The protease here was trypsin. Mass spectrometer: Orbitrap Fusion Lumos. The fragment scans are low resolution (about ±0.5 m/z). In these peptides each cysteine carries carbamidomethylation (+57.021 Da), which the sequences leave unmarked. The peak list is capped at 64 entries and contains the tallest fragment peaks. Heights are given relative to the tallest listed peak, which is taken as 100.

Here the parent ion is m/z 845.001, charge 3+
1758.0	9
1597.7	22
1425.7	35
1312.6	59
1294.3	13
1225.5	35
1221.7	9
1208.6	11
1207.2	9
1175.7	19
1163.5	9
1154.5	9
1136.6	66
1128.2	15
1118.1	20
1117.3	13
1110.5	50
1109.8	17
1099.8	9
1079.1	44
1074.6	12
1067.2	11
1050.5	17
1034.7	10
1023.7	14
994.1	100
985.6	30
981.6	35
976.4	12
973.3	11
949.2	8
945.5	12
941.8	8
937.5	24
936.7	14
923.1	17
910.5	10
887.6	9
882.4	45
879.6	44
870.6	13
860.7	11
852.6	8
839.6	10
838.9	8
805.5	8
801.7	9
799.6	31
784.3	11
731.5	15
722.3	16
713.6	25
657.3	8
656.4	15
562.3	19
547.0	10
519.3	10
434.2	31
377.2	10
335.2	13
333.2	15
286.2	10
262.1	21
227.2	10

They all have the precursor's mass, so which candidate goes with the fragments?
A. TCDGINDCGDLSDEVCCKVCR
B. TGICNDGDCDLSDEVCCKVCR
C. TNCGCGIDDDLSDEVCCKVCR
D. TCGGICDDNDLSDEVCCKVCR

The answer is A. A count of matched b and y ions gives 26 for A, 17 for B, 16 for C and 19 for D.

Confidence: almost certain, 99%
Assigned peaks: 262.1 -> b2; 335.2 -> y2; 377.2 -> b3; 434.2 -> y3; 519.3 -> a5; 562.3 -> y4; 713.6 -> y11^2; 722.3 -> y5; 799.6 -> y13^2; 870.6 -> y14-H2O^2; 879.6 -> y14^2; 882.4 -> y6; 936.7 -> y15^2; 976.4 -> b9-NH3; 981.6 -> y7; 994.1 -> y16^2; 1050.5 -> b18^2 or y17^2; 1079.1 -> y18^2; 1099.8 -> b19^2; 1110.5 -> y8; 1136.6 -> y19^2; 1225.5 -> y9; 1312.6 -> y10; 1425.7 -> y11; 1597.7 -> y13